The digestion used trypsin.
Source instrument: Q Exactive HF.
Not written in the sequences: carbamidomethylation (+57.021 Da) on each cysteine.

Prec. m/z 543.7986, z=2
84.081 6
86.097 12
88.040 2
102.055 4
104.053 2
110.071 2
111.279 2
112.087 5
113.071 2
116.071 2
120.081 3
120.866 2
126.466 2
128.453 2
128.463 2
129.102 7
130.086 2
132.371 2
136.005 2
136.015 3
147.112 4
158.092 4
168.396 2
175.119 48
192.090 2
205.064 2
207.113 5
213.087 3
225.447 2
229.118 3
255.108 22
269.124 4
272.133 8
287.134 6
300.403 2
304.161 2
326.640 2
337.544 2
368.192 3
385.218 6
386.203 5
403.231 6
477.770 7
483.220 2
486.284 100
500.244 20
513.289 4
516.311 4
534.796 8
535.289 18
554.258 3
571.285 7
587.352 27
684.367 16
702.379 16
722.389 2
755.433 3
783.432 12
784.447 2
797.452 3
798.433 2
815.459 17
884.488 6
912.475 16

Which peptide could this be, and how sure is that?
DRIDAIVER
Match probability: 99%

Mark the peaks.
175.119 = y1 +R, 304.161 = y2 +E, 403.231 = y3 +V, 516.311 = y4 +I, 587.352 = y5 +A, 702.379 = y6 +D, 815.459 = y7 +I, 486.284 = y8++ +R, 272.133 = b2 +DR, 385.218 = b3 +I, 500.244 = b4 +D, 571.285 = b5 +A, 684.367 = b6 +I, 783.432 = b7 +V, 912.475 = b8 +E, 158.092 = y1-NH3, 287.134 = y2-NH3, 386.203 = y3-NH3, 797.452 = y7-H2O, 798.433 = y7-NH3, 477.770 = y8-NH3++, 255.108 = b2-NH3, 368.192 = b3-NH3, 483.220 = b4-NH3, 554.258 = b5-NH3, 88.040 = a1, 534.796 = precursor-H2O++, 535.289 = precursor-NH3++, 229.118 = int ID, 86.097 = Imm-L/I, 102.055 = Imm-E, 112.087 = Imm-R-NH3

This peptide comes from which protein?
Malate dehydrogenase (mdh, A0ABM5M028), residues 205 to 213.

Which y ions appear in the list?
y1, y2, y3, y4, y5, y6, y7 and y8.

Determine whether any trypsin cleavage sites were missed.
n = 1; after R2.

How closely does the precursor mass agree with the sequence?
Since the calculated m/z is 543.7987, the error works out to -0.3 ppm.